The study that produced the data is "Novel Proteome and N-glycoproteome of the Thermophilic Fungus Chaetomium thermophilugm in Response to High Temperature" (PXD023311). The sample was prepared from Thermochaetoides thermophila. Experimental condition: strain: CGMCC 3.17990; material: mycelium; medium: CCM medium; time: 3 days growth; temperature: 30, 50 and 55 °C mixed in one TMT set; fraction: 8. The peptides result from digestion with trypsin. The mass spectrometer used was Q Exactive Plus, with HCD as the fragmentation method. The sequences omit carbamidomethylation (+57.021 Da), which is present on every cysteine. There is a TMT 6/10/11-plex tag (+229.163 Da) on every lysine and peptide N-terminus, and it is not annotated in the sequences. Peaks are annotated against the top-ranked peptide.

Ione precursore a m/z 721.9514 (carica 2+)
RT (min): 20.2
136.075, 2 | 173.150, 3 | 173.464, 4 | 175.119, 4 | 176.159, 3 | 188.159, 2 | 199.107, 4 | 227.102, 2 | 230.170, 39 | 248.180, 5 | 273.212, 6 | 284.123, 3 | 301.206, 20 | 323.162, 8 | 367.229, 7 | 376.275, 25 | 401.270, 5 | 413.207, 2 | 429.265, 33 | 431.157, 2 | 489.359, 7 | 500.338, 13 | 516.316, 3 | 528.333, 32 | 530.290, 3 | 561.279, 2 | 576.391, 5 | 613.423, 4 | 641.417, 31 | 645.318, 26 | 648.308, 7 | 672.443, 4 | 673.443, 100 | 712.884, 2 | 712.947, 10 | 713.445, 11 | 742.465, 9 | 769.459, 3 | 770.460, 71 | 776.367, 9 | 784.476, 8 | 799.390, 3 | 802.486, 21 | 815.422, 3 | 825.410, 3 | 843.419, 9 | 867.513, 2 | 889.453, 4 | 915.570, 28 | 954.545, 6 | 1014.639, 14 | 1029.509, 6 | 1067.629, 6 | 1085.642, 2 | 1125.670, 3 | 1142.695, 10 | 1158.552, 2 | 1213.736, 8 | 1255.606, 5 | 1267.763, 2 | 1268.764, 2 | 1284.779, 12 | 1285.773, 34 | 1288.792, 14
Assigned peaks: {"376.275": "y1 +K", "489.359": "y2 +L", "576.391": "y3 +S", "673.443": "y4 +P", "802.486": "y5 +E", "915.570": "y6 +L", "1014.639": "y7 +V", "1142.695": "y8 +Q", "301.206": "b1 +A", "429.265": "b2 +Q", "528.333": "b3 +V", "641.417": "b4 +L", "770.460": "b5 +E", "867.513": "b6 +P", "954.545": "b7 +S", "1067.629": "b8 +L", "784.476": "y5-H2O", "1125.670": "y8-NH3", "273.212": "a1", "401.270": "a2", "500.338": "a3", "613.423": "a4", "742.465": "a5", "712.947": "p-H2O(2+)", "713.445": "p-NH3(2+)", "199.107": "EP-CO internal", "227.102": "EP internal", "230.170": "cleaved tag"}
Best hit: AQVLEPSLK
Certainty: 0.99
Other candidates: nothing close
Mods: only the fixed ones; Calculated monoisotopic mass: 1441.8910 Da; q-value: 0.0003; Source protein: inositol-3-phosphate synthase (CTHT_0052500, G0SDP4); Neutral mass: 1441.888 Da
Likely co-fragmented peptide: HYDPTPEGM(ox)IQSWAER, charge 3, m/z 721.34; its peaks: y1 175.119, b2 530.290, y4 561.279, b3 645.318, y5 648.308, y6 776.367, b5 843.419, y7 889.453